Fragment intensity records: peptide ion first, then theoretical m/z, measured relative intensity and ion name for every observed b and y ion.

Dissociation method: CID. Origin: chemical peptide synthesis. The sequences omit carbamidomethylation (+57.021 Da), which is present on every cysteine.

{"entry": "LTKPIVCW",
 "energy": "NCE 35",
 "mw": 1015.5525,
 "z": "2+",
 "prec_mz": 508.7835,
 "data": [[205.0972, 42, "y1+"], [215.1390, 21, "b2+"], [326.7232, 1, "b6++"], [343.2340, 16, "b3+"], [365.1278, 86, "y2+"], [401.7177, 1, "y6++"], [406.7386, 17, "b7++"], [452.2415, 1, "y7++"], [464.1962, 18, "y3+"], [553.3708, 20, "b5+"], [652.4392, 84, "b6+"], [674.3331, 71, "y5+"], [802.4280, 67, "y6+"], [812.4698, 100, "b7+"], [903.4757, 11, "y7+"]]}

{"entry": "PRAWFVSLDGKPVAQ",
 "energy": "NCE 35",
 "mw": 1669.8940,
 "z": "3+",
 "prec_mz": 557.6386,
 "data": [[218.1135, 5, "y2+"], [300.1792, 1, "y6++"], [325.1983, 2, "b3+"], [329.6766, 5, "b5++"], [357.6927, 3, "y7++"], [379.2108, 19, "b6++"], [414.2347, 29, "y4+"], [422.7269, 15, "b7++"], [457.7507, 34, "y9++"], [479.2689, 23, "b8++"], [507.2849, 10, "y10++"], [511.2776, 16, "b4+"], [536.7823, 100, "b9++"], [542.3297, 22, "y5+"], [565.2931, 1, "b10++"], [580.8192, 6, "y11++"], [599.3511, 41, "y6+"], [629.3406, 14, "b11++"], [658.3460, 9, "b5+"], [673.8588, 2, "y12++"], [709.3774, 3, "y13++"], [714.3781, 75, "y7+"], [727.4012, 29, "b13++"], [757.4144, 23, "b6+"], [762.9197, 63, "b14++"], [787.4279, 2, "y14++"], [827.4622, 8, "y8+"], [844.4464, 11, "b7+"], [914.4942, 9, "y9+"], [957.5305, 3, "b8+"]]}

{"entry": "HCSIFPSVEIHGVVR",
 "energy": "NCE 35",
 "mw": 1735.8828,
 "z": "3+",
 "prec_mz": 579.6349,
 "data": [[175.1190, 5, "y1+"], [274.1874, 4, "y2+"], [284.1717, 23, "y5++"], [298.0968, 38, "b2+"], [323.1443, 5, "b5++"], [340.7137, 18, "y6++"], [371.6707, 5, "b6++"], [373.2558, 5, "y3+"], [385.1289, 5, "b3+"], [405.2350, 8, "y7++"], [415.1867, 4, "b7++"], [430.2773, 75, "y4+"], [454.7693, 16, "y8++"], [464.7209, 3, "b8++"], [498.2129, 15, "b4+"], [529.2422, 10, "b9++"], [546.8116, 74, "y10++"], [567.3362, 100, "y5+"], [585.7842, 4, "b10++"], [620.3458, 41, "y11++"], [645.2814, 59, "b5+"], [654.3137, 31, "b11++"], [676.8879, 16, "y12++"], [680.4202, 33, "y6+"], [682.8244, 5, "b12++"], [720.4039, 83, "y13++"], [732.3586, 7, "b13++"], [742.3341, 2, "b6+"], [781.8928, 13, "b14++"], [800.4193, 77, "y14++"], [809.4628, 43, "y7+"], [829.3661, 13, "b7+"], [908.5312, 8, "y8+"], [928.4346, 10, "b8+"], [995.5632, 11, "y9+"], [1057.4772, 32, "b9+"], [1092.6160, 31, "y10+"], [1170.5612, 23, "b10+"], [1239.6844, 3, "y11+"]]}